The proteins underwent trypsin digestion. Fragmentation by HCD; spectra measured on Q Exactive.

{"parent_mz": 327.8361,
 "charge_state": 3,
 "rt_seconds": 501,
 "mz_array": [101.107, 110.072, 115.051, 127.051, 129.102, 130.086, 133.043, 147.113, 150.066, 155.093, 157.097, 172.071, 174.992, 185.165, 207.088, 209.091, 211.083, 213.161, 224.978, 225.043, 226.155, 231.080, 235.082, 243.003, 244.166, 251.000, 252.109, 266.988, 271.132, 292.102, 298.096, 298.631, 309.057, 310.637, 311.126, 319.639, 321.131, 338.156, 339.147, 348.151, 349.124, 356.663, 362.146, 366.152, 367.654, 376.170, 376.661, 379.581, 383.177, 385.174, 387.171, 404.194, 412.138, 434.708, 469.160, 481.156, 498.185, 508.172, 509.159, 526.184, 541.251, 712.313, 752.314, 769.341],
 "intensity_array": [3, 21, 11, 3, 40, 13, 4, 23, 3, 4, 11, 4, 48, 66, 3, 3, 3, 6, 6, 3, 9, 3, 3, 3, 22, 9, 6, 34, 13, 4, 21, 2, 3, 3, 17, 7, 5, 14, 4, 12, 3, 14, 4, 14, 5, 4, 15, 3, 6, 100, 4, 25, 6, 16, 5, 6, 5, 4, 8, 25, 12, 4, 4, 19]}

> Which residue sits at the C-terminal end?
K, lysine.

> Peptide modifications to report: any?
Yes, it is modified: carbamidomethylation on C7.

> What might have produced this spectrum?
LVGGNHC(cam)PK (prob. 99%)

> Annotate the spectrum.
- y1+, 147.113
- y2+, 244.166
- y3+, 404.194
- y4+, 541.251
- y4++, 271.132
- y6+, 712.313
- y6++, 356.663
- y7+, 769.341
- y7++, 385.174
- y8++, 434.708
- b2+, 213.161
- y1-H2O+, 129.102
- y1-NH3+, 130.086
- y2-H2O+, 226.155
- y3-NH3+, 387.171
- y5-NH3++, 319.639
- y6-NH3++, 348.151
- y7-NH3+, 752.314
- y7-NH3++, 376.661
- a2+, 185.165
- int GG, 115.051
- int VG, 157.097
- int GN, 172.071
- int NH, 252.109
- int HC(cam), 298.096
- int GGNH, 366.152
- int NHC(cam), 412.138
- int GNHC(cam), 469.160
- immonium K, 101.107
- immonium H, 110.072
- immonium C(cam), 133.043

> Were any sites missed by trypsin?
None present.

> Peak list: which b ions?
b2.